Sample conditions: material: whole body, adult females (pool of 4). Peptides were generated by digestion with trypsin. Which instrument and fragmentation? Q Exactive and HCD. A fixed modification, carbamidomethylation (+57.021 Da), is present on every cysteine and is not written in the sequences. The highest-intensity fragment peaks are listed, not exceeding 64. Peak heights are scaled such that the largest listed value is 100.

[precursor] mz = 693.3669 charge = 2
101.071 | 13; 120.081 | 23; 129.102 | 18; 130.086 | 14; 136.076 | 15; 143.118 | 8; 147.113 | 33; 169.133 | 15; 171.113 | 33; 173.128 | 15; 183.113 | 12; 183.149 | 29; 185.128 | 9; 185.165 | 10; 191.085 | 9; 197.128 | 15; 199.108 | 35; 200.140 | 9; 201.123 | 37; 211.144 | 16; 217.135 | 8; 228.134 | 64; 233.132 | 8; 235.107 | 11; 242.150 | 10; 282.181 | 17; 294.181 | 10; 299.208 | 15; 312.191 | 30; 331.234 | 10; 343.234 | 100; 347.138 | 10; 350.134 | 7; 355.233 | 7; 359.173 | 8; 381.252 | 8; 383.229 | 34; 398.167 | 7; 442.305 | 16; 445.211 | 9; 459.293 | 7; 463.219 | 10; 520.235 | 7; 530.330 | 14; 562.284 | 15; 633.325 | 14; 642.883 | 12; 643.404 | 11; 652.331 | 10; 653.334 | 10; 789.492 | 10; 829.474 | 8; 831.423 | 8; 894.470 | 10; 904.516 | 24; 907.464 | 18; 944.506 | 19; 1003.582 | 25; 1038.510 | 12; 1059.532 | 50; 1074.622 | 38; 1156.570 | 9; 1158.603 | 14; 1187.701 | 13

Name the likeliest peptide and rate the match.
GGLVDDDALAQALK
Assignment confidence: 0.99

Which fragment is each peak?
147.11 [y1], 331.23 [y3], 459.29 [y4], 530.33 [y5], 829.47 [y8], 944.51 [y9], 1059.53 [y10], 1158.60 [y11], 228.13 [b3], 129.10 [y1-18], 130.09 [y1-17], 200.14 [a3], 101.07 [imm. Q]
Apparently also in the isolation window: TPIAVDYAIVPVK/2 at m/z 693.41, with 199.11 [b2], 312.19 [b3], 343.23 [y3], 383.23 [b4], 442.31 [y4], 789.49 [y7], 831.42 [b8], 904.52 [y8], 1003.58 [y9], 1074.62 [y10], 1187.70 [y11]